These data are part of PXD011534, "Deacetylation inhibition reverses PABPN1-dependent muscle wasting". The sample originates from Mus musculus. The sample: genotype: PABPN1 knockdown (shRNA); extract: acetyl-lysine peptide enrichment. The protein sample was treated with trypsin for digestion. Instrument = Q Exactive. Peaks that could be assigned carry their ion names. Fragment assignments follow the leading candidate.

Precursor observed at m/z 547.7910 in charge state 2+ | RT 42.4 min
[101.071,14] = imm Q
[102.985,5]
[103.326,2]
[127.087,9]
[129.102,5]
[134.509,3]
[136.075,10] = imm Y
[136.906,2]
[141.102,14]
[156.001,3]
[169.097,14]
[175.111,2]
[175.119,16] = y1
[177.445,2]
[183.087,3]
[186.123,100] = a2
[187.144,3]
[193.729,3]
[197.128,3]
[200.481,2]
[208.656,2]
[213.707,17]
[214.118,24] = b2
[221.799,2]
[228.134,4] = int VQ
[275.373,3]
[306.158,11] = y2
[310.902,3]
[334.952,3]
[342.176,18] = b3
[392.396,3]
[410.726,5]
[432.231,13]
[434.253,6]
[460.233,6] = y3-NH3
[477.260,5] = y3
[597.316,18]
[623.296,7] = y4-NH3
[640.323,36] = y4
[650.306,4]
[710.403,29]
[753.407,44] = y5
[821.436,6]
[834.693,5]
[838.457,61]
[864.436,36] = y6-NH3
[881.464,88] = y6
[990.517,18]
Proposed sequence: NVQLYK[+43.0058]MR (confidence 90%)
Modifications: carbamylation on K6; Chemical formula: C47H79N15O13S; Precursor mass error: -2.6 ppm; Source protein: Proteasome subunit beta type-2 (Psmb2, Q9R1P3); Protein positions: 63-70; Organism: Mus musculus; Measured neutral mass: 1093.567 Da; Residues the ladder does not order: N1-V2